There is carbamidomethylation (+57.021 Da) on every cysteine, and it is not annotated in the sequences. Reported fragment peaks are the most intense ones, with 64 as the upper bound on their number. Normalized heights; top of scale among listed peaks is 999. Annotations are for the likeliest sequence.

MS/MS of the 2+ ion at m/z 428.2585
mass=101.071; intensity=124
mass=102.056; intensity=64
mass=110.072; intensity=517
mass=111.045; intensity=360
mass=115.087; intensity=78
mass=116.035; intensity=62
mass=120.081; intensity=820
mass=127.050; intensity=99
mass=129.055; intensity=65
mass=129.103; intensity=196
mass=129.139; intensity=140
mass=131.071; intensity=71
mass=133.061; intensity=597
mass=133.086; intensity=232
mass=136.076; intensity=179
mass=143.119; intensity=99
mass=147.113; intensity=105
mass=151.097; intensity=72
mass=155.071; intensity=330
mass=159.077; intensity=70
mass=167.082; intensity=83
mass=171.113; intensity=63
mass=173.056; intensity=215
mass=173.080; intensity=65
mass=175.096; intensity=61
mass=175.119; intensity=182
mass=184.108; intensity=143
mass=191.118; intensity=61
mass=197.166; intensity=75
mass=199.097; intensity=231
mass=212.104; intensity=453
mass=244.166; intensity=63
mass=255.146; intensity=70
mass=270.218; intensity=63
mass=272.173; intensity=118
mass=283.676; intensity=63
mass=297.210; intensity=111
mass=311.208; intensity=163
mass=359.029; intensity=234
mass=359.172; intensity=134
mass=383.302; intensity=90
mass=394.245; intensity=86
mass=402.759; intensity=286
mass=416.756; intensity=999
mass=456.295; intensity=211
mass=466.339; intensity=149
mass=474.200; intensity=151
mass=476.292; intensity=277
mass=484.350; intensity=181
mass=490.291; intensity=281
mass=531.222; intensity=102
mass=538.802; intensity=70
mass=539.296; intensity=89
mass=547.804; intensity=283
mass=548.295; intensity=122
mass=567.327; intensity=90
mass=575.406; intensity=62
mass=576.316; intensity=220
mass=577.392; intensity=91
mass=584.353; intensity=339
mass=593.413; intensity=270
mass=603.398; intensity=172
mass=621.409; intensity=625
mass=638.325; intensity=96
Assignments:
175.119: y1
272.173: y2
456.295: y4
584.353: y5
159.077: b2
255.146: y2-NH3
567.327: y5-NH3
244.166: a3
101.071: imm(Q)
Peptide: TGIQALPR
Probability: 90%
Modifications: none | Calculated mass: 854.4974 Da | Intensity explained: 10% | Cleavages seen: 5 of 7 | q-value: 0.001 | Measured neutral mass: 854.502 Da | Order not shown by the fragments: T1-G2, A5-L6

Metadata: Proteins were proteolysed with trypsin. The mass spectrometer used was Q Exactive, with HCD as the fragmentation method.